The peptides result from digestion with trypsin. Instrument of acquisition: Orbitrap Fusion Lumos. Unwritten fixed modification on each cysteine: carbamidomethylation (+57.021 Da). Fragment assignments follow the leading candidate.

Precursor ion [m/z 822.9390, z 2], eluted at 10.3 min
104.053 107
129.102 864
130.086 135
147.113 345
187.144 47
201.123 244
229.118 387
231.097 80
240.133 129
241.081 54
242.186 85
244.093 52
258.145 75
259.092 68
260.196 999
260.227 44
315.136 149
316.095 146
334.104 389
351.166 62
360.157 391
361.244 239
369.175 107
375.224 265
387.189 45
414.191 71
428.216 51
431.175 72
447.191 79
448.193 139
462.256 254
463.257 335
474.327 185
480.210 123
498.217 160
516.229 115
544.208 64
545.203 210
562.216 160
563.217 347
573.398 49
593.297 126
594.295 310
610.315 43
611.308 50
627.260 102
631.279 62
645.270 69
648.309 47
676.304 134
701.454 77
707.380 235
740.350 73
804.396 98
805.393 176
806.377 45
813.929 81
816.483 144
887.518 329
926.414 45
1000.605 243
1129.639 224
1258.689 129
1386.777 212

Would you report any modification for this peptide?
No, there is none to report.

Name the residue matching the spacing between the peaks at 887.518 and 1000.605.
The interval measures 113.087 and matches leucine or isoleucine (L/I), residue mass 113.084.

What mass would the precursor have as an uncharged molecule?
Multiplying (m/z − 1.00728) by 2 gives a neutral mass of 1643.863 Da.

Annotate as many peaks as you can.
147.113 y1, 260.196 y2, 361.244 y3, 474.327 y4, 573.398 y5, 701.454 y6, 816.483 y7, 887.518 y8, 1000.605 y9, 1129.639 y10, 1258.689 y11, 1386.777 y12, 259.092 b2, 387.189 b3, 516.229 b4, 645.270 b5, 129.102 y1-H2O, 130.086 y1-NH3, 242.186 y2-H2O, 241.081 b2-H2O, 369.175 b3-H2O, 498.217 b4-H2O, 627.260 b5-H2O, 740.350 b6-H2O, 926.414 b8-H2O, 231.097 a2, 813.929 precursor-H2O^2+, 428.216 int. LADQ

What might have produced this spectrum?
1. EEKEELADQVLTLK | confident, 99%

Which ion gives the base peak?
Assignment for m/z 260.196: y2, i.e. the last 2 residues (LK), charge 1+.